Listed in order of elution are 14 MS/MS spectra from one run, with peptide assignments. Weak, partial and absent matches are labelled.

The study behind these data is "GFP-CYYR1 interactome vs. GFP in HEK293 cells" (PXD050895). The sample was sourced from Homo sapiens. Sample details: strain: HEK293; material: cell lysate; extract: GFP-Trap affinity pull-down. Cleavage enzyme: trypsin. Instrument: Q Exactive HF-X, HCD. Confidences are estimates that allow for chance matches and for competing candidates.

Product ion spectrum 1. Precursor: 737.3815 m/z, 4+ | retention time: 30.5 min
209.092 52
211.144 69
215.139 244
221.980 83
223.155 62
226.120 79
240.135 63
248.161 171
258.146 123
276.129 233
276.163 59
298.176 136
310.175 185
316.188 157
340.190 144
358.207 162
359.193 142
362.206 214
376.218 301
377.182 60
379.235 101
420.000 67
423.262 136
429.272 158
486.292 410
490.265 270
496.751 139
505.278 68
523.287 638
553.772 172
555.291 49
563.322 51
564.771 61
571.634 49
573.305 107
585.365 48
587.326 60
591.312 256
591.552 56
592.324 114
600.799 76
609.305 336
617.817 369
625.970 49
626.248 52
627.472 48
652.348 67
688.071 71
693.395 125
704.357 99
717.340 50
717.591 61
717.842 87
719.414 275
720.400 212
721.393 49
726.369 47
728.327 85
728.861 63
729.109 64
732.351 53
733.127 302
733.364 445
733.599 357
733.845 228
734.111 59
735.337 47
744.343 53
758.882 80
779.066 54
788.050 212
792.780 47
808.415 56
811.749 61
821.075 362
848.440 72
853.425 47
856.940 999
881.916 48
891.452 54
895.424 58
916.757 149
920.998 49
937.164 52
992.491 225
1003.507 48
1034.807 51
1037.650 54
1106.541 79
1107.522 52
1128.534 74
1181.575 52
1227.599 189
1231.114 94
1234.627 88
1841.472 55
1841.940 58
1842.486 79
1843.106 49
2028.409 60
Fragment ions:
856.940  y15^2+
486.292  y4
617.817  b10^2+
821.075  b21^3+
609.305  b10-17^2+
733.127  parent-17^4+
992.491  b8
788.050  b20^3+
553.772  b9^2+
316.188  b5-18^2+
340.190  internal-PLE
496.751  b8^2+
298.176  internal-PVT
258.146  y2-18
1231.114  b21^2+
1234.627  b10
758.882  y13^2+
1106.541  b9
848.440  y15-17^2+
652.348  y17^3+
223.155  a2
808.415  y14^2+
937.164  y24^3+
1181.575  b20^2+
920.998  y16^2+
571.634  y15^3+
585.365  y5
853.425  b22^3+
Peptide: HIRLENNDNKPVTNSRDTQEVPLEK, probable
Matched intensity: 38%
Bond coverage: 9 of 24
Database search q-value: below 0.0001

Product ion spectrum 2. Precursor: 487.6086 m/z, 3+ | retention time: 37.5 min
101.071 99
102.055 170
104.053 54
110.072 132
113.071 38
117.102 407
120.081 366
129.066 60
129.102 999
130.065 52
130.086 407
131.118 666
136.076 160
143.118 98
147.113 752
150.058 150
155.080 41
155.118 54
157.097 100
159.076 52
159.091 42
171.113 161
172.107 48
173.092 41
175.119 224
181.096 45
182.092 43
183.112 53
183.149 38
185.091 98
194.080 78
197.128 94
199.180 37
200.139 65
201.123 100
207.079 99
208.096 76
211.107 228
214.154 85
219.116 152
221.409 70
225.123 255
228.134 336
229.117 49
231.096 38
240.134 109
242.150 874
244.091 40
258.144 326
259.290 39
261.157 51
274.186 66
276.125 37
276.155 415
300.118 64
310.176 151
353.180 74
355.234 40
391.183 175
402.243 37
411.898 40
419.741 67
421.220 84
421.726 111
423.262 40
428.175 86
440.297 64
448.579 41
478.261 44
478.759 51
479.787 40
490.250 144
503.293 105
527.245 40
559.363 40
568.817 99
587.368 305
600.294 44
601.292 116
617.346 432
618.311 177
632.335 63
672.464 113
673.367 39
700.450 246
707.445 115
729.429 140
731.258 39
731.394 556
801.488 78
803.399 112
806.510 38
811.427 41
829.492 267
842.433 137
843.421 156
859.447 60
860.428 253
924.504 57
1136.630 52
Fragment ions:
129.102  y1-18
147.113  y1
617.346  y11^2+
130.086  y1-17
228.134  b2
211.107  b2-17
136.076  Imm-Y
310.176  y2
707.445  y6
101.071  Imm-Q
568.817  y10^2+
200.139  a2
1136.630  y10
411.898  y11^3+
423.262  y3
527.245  b5
806.510  y7
Peptide: VQPSDQVGKVIYK, secure
Matched intensity: 28%
Bond coverage: 8 of 12
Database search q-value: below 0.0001
Taxon: Homo sapiens
Probable second peptide in the scan: LQIQVDEK (2+, m/z 486.77): b2 242.150, y2 276.155, b3 355.234, y3 391.183, y4 490.250, y5 618.311, y6 731.394, y7 859.447

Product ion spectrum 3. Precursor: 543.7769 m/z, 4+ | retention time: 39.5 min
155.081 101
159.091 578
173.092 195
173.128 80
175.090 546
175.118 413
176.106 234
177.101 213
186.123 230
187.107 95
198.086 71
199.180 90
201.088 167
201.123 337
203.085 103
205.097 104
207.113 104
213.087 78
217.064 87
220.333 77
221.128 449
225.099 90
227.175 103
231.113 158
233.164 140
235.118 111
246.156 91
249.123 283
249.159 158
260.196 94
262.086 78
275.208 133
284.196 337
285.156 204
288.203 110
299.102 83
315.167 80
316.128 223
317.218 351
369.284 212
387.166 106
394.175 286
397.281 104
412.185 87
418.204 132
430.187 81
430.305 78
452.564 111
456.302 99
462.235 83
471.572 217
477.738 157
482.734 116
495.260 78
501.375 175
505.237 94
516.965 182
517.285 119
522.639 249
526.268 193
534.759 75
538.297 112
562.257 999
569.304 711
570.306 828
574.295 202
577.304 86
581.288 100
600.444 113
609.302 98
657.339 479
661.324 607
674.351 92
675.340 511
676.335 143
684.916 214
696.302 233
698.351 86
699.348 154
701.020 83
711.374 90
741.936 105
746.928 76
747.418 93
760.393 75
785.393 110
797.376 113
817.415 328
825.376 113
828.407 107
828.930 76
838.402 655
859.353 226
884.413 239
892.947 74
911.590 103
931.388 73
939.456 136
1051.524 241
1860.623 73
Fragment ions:
661.324  y6
175.090  a2
657.339  y18^3+
175.118  y1
817.415  y8
1051.524  y10
471.572  b13^3+
285.156  internal-GVQ
574.295  y5
526.268  y10^2+
477.738  y9^2+
418.204  y3
452.564  b12^3+
828.407  b16^2+
203.085  b2
701.020  y19^3+
315.167  internal-GKE
760.393  y7
892.947  y16^2+
Peptide: AMGKEDFTKIPHGVSGVQDR, secure
Matched intensity: 23%
Bond coverage: 12 of 19
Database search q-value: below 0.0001
Taxon: Homo sapiens

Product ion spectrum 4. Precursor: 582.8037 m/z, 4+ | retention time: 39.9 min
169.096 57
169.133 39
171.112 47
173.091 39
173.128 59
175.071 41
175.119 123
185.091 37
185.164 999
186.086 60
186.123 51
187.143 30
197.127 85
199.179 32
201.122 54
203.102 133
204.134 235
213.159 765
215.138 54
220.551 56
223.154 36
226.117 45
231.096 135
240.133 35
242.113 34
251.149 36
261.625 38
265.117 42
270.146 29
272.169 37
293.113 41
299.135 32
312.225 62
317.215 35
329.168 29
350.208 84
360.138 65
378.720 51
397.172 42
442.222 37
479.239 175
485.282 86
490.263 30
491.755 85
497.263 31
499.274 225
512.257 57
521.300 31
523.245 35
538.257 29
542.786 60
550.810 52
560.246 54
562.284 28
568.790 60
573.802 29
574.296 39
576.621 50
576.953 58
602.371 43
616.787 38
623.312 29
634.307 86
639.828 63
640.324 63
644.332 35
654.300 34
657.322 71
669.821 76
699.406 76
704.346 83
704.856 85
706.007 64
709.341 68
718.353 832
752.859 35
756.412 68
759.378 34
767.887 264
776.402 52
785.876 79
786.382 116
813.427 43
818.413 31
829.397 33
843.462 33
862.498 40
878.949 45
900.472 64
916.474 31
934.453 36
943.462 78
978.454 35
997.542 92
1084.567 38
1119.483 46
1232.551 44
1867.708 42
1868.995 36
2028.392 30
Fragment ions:
185.164  a2
213.159  b2
499.274  y10^2+
997.542  y10
350.208  y6^2+
943.462  y18^2+
699.406  y6
657.322  b12-18^2+
756.412  y15^2+
360.138  internal-TEE
900.472  y9
706.007  y20^3+
542.786  y11^2+
378.720  y7^2+
878.949  y17^2+
813.427  y16^2+
602.371  y5
1084.567  y11
934.453  y18-18^2+
242.113  internal-SPG
843.462  y8
299.135  internal-PGSG
490.263  y10-18^2+
Peptide: VITEEMNGKEISPGSGPGEIRK, secure
Matched intensity: 37%
Bond coverage: 12 of 21
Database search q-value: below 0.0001
Taxon: Homo sapiens

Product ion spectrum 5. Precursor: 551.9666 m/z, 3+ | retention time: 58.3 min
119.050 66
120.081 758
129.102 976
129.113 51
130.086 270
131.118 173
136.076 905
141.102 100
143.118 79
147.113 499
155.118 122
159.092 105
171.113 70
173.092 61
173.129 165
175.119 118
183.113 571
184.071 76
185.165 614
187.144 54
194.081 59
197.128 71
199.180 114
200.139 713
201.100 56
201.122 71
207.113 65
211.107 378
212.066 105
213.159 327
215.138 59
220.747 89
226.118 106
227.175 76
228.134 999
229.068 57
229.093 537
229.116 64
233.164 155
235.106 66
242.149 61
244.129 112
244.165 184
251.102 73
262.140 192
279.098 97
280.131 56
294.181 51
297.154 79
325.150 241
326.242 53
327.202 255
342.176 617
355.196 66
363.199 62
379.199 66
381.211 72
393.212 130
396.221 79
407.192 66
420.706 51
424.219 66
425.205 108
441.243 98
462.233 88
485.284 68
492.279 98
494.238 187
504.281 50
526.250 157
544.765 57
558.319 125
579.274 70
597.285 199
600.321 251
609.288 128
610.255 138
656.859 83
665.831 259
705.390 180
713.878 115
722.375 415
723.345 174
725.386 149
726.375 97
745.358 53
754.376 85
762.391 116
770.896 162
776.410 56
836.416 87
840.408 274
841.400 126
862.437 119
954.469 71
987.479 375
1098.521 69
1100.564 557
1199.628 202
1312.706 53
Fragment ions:
228.134  b2
129.102  y1-18
136.076  Imm-Y
120.081  Imm-F
200.139  a2
342.176  b3
185.165  internal-LV-28
1100.564  y9
229.093  internal-NN
147.113  y1
211.107  b2-17
987.479  y8
213.159  internal-LV
840.408  y7
130.086  y1-17
327.202  internal-NLV
600.321  y10^2+
325.150  b3-17
1199.628  y10
597.285  y5
262.140  y2
494.238  y8^2+
770.896  y13^2+
526.250  y4
725.386  y6
762.391  y13-17^2+
713.878  y12^2+
244.129  y2-18
425.205  y3
441.243  internal-NNLV
279.098  internal-YD
462.233  internal-FDKA
656.859  y11^2+
251.102  internal-YD-28
579.274  y5-18
407.192  y3-18
363.199  y6^2+
173.092  internal-AT
326.242  internal-LVL
1312.706  y11
420.706  y7^2+
504.281  internal-LFDK
Peptide: LNNLVLFDKATYDK, secure
Matched intensity: 66%
Bond coverage: 13 of 13
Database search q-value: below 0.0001
Taxon: Homo sapiens

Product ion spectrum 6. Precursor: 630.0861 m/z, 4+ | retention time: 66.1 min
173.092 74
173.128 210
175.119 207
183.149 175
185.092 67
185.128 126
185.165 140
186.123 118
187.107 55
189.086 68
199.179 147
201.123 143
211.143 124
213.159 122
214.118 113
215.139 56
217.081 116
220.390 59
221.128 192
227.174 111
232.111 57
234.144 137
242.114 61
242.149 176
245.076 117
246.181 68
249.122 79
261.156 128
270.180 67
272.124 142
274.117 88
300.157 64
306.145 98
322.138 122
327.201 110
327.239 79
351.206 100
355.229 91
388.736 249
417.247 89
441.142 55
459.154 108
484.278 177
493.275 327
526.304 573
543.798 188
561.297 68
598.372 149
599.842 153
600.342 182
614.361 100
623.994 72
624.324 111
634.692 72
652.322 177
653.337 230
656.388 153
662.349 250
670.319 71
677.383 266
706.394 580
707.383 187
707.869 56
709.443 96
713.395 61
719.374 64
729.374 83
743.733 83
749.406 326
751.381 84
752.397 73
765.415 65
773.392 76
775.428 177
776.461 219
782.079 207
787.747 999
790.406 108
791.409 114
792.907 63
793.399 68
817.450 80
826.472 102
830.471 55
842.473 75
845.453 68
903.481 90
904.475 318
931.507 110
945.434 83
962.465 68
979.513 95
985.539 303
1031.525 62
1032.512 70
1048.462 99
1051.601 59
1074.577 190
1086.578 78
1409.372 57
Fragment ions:
787.747  y22^3+
706.394  y20^3+
526.304  y10^2+
749.406  y21^3+
677.383  y19^3+
175.119  y1
600.342  y11^2+ 13C
599.842  y11^2+
656.388  y12^2+
272.124  b3
351.206  y10^3+
709.443  y6
355.229  y6^2+
773.392  b15-18^2+
634.692  y17^3+
242.114  internal-PSG
1051.601  y10
Peptide: GVDESGASRFTVLFPSGTPLPARR, probable
Matched intensity: 30%
Bond coverage: 10 of 23
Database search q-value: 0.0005
Taxon: Homo sapiens

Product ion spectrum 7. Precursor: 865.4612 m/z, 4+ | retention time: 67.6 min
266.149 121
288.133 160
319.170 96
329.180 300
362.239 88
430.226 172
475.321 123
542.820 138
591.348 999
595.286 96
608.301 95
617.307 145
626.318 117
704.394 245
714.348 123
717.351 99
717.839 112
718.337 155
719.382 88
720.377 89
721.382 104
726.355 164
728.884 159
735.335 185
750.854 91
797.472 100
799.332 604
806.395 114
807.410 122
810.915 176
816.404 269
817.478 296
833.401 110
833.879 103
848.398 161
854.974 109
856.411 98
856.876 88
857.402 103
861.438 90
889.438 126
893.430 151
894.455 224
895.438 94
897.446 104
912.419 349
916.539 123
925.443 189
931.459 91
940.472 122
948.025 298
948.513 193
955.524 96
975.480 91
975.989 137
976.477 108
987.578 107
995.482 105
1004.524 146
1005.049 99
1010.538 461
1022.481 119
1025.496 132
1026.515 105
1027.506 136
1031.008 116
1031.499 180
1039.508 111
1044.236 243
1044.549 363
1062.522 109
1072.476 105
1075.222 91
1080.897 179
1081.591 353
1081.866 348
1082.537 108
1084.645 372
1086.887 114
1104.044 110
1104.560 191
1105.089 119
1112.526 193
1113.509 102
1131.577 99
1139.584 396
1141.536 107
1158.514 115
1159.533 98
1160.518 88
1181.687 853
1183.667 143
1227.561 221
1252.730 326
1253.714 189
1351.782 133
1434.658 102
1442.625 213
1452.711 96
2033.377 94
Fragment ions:
591.348  y11^2+
1181.687  y11
1010.538  y28^3+
1139.584  b21^2+
1084.645  y10
1252.730  y12
329.180  b3
948.025  y17^2+
817.478  y7
704.394  y6
1044.236  y29^3+
430.226  b4
726.355  b14^2+
718.337  b14-17^2+ 13C
617.307  b12-18^2+
542.820  y10^2+
1351.782  y13
475.321  y4
916.539  y8
266.149  internal-APP
626.318  b12^2+
717.839  b14-17^2+
1104.044  b20^2+
854.974  y16^2+
987.578  y9
1434.658  b14-17
797.472  y15^2+
717.351  b14-18^2+
861.438  b8-18
362.239  y3
Peptide: SIQTPQSHGTLTAELWDNKVAPPAVLNDISKK, secure
Matched intensity: 41%
Bond coverage: 17 of 31
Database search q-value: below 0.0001
Taxon: Homo sapiens
Probable second peptide in the scan: WTSQDSLLGM[Oxidation]EFSGR (2+, m/z 865.39): b2 288.133, y3 319.170, y5 595.286, y8 912.419, y11 1227.561

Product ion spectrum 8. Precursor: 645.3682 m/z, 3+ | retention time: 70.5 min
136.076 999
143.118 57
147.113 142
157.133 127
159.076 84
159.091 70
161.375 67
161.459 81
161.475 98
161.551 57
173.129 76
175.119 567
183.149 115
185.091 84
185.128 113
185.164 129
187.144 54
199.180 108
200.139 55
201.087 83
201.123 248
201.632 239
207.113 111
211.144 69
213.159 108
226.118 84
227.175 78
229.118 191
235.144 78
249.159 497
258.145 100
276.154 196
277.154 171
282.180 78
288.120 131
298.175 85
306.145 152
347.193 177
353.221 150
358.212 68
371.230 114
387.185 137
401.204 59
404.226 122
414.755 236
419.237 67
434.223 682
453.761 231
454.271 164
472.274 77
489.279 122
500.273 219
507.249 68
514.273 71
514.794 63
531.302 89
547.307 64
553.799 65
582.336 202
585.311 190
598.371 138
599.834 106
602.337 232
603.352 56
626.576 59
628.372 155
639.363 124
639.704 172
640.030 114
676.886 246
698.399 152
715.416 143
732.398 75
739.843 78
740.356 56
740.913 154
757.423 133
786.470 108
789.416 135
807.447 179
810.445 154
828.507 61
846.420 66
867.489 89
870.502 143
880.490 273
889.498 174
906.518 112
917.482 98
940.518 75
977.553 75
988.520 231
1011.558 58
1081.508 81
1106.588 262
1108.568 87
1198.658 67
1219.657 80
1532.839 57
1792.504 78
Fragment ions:
175.119  y1
880.490  b16^2+
1106.588  b10
676.886  y12^2+
201.632  y3^2+
414.755  y7^2+
602.337  y5
453.761  b8^2+
582.336  b5
585.311  y5-17
807.447  b7
889.498  b8-17
454.271  b4
740.913  y13^2+
810.445  y14-17^2+
698.399  y6-17
715.416  y6
639.363  parent-18^3+
404.226  b7^2+
489.279  b9^2+
906.518  b8
531.302  y4
298.175  b3
185.091  b2
1219.657  b11
732.398  y13-17^2+
977.553  b9
940.518  y8-17
514.273  y4-17
358.212  y6^2+
553.799  b10^2+
514.794  y9^2+
828.507  y7
1011.558  y9-17
1532.839  b14
Peptide: [Acetyl]-AALRQPQVAELLAEARR, secure
Matched intensity: 37%
Bond coverage: 13 of 16
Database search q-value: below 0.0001
Taxon: Homo sapiens

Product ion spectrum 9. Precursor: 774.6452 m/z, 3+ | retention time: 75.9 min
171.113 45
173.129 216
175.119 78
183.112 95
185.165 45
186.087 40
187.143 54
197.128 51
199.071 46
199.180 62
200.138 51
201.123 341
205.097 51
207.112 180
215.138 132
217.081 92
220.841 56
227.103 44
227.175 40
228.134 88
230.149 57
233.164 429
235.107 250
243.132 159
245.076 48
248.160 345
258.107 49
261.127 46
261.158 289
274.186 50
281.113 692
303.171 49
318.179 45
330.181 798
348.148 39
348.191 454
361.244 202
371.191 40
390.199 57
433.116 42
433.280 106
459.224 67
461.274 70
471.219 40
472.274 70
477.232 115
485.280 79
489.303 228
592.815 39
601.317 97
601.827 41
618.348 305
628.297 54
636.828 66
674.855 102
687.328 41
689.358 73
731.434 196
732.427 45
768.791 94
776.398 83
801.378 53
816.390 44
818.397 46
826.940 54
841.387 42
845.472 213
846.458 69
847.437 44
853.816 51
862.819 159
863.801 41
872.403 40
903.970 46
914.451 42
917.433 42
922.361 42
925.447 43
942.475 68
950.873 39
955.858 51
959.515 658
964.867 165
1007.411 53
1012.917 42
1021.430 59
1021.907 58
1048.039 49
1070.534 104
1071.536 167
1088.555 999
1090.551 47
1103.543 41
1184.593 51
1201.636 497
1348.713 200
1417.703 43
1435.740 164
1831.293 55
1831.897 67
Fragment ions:
281.113  y2
964.867  b17^2+
862.819  b15^2+
768.791  b13^2+
217.081  a2
853.816  b15-18^2+
955.858  b17-18^2+
245.076  b2
Peptide: DEKKEESEESDDDMGFGLFD, probable
Matched intensity: 11%
Bond coverage: 5 of 19
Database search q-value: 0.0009
Taxon: Homo sapiens
Probable second peptide in the scan: ISFLENNLEQLTK (2+, m/z 774.92): b2 201.123, y2 248.160, b3 348.191, y3 361.244, b4 461.274, y4 489.303, y5 618.348, b7 818.397, y7 845.472, y8 959.515, y9 1088.555, y10 1201.636, y11 1348.713, y12 1435.740

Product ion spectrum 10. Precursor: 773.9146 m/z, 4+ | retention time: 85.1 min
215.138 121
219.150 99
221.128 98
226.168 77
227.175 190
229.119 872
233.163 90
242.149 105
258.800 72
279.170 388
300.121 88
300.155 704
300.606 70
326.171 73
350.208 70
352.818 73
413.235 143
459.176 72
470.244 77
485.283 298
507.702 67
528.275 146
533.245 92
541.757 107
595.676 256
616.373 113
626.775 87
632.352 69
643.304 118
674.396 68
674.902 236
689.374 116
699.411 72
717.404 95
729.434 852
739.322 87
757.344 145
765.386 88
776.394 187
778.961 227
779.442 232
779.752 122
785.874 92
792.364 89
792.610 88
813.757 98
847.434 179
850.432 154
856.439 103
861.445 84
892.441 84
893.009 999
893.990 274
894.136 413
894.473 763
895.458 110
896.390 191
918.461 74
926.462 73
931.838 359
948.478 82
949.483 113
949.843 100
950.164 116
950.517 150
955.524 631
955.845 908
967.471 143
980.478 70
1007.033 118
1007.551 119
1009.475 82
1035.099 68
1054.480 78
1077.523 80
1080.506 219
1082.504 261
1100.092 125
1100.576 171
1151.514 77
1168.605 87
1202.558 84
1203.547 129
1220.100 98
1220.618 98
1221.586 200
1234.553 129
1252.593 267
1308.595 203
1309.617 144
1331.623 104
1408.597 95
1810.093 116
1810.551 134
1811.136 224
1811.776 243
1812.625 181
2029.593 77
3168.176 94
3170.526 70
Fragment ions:
893.009  y16^2+
229.119  b2
729.434  y13^2+
894.473  y24^3+ 13C
300.155  b3
955.524  y26^3+
894.136  y24^3+
931.838  y25^3+
595.676  y16^3+
778.961  y14^2+
1080.506  b10
1308.595  b12
950.517  y17^2+
413.235  b4
1100.092  y20^2+
616.373  y5
242.149  internal-GAL
856.439  y23^3+
813.757  y22^3+
1168.605  y21^2+
326.171  internal-LDP
699.411  y6-18
350.208  y6-18^2+
Peptide: DLAILQCHGELDPMVPVRFGALTAEKLR, probable
Matched intensity: 42%
Bond coverage: 13 of 27
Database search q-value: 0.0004
Taxon: Homo sapiens
Probable second peptide in the scan: ALSQQDGGPLDSTFI (2+, m/z 774.88): y2 279.170, b5 528.275, b6 643.304, b8 757.344, b11 1082.504

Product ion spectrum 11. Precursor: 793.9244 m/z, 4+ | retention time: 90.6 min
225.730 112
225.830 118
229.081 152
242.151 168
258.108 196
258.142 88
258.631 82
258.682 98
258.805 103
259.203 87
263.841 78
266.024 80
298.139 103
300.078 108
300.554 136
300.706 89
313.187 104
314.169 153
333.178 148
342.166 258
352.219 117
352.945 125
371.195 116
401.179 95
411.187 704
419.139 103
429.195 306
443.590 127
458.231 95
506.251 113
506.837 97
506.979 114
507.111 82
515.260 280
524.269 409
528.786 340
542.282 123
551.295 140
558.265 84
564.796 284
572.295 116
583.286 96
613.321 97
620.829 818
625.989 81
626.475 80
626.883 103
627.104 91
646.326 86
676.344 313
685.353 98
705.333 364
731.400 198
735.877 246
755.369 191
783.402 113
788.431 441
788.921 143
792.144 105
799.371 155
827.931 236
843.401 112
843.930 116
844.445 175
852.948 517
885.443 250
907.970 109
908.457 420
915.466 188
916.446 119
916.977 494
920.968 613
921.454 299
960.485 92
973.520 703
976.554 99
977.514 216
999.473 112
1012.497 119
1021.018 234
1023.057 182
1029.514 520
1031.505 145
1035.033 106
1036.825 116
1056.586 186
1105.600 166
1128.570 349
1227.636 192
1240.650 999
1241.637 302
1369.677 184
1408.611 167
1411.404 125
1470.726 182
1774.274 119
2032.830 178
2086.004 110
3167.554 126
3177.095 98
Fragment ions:
973.520  y17^2+
1029.514  b9
852.948  y15^2+
916.977  y16^2+
788.431  y14^2+
908.457  y16-17^2+
705.333  b6
1128.570  b10
564.796  b10^2+
515.260  b9^2+
731.400  y13^2+
1227.636  b11
915.466  b8
1023.057  y18^2+
844.445  y15-17^2+
1105.600  y9
333.178  y3
1012.497  b9-17
843.930  y15-18^2+
506.251  b9-18^2+
907.970  y16-18^2+
313.187  internal-NVV
976.554  y8
458.231  b8^2+
258.142  y2-18
558.265  b5
Peptide: SVYAHFPINVVIQENGSLVEIRNFLGEK, probable
Matched intensity: 33%
Bond coverage: 13 of 27
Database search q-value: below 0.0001
Taxon: Homo sapiens

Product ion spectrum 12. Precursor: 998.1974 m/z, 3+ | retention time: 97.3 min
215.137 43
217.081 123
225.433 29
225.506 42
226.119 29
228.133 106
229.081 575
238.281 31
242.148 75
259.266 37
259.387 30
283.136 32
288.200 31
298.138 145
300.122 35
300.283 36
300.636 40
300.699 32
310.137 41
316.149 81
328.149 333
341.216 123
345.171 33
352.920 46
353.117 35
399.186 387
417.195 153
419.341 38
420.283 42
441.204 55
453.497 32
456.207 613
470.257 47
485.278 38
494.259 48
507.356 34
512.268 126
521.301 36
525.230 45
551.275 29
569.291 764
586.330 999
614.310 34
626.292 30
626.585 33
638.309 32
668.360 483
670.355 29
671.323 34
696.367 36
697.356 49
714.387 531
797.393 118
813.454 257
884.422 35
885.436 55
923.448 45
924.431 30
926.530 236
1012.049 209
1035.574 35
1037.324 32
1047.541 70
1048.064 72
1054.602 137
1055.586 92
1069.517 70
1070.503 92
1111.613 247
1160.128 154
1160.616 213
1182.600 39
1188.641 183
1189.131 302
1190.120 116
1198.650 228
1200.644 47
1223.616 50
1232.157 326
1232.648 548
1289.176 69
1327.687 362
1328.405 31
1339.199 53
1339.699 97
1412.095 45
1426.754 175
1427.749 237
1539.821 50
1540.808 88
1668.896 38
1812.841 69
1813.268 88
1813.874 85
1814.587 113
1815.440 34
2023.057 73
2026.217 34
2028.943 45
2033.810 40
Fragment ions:
1232.648  y22^2+ 13C
399.186  b4-18
1232.157  y22^2+
1111.613  y19^2+
1012.049  y17^2+
1188.641  y21^2+
1160.128  y20^2+
417.195  b4
298.138  b3-18
512.268  b5-18
217.081  b2
1339.699  y24^2+ 13C
316.149  b3
1339.199  y24^2+
521.301  y5
Peptide: DTVTISGPQAPVFEFVEQLRKEGVFAK, probable
Matched intensity: 22%
Bond coverage: 9 of 26
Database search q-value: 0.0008
Taxon: Homo sapiens

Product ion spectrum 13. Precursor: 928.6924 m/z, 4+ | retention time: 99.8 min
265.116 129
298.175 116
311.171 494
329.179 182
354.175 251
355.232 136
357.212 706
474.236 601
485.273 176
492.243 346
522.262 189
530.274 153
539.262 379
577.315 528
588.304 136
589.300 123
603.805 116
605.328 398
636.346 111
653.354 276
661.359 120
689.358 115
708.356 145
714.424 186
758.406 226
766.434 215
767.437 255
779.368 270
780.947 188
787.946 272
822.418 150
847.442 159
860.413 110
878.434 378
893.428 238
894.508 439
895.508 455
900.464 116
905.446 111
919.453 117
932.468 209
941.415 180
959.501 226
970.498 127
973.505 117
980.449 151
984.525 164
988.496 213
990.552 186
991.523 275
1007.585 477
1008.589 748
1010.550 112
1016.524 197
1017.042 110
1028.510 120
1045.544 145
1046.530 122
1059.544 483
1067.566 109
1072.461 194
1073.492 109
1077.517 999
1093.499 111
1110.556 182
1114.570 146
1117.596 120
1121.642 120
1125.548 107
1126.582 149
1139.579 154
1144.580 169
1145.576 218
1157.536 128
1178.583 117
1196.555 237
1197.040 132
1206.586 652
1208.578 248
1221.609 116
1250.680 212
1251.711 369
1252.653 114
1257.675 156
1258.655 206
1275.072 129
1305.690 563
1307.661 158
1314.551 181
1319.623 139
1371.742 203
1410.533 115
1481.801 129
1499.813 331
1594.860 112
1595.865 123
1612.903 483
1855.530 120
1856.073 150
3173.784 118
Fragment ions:
1077.517  y9
1305.690  b12
577.315  y4
1059.544  b10
539.262  y9^2+
653.354  b12^2+
893.428  y7
758.406  b14^2+
988.496  b9
530.274  b10^2+
980.449  y8
708.356  y5
1319.623  y11
970.498  b9-18
603.805  b11^2+
298.175  internal-PIS
Peptide: KIGYNPDTVAFVPISGWNGDNM[Oxidation]LEPSANMPWFK, probable
Matched intensity: 21%
Bond coverage: 11 of 32
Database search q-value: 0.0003

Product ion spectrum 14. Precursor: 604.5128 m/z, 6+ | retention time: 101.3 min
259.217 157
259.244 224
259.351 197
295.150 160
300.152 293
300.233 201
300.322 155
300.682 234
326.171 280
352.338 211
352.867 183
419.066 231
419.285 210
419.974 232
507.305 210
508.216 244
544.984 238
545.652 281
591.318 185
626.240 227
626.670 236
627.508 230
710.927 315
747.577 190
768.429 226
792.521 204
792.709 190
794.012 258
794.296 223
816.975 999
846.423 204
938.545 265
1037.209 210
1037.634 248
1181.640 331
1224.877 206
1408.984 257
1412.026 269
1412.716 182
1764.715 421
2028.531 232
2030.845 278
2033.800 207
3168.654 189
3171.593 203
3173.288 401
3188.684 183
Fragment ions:
816.975  y14^2+
1181.640  b12
710.927  y12^2+
938.545  y8
544.984  y14^3+
768.429  y13^2+
591.318  b12^2+
Peptide: FGLAHLMALGLGPWLAVEIPDLIQKGVIQHKEK, uncertain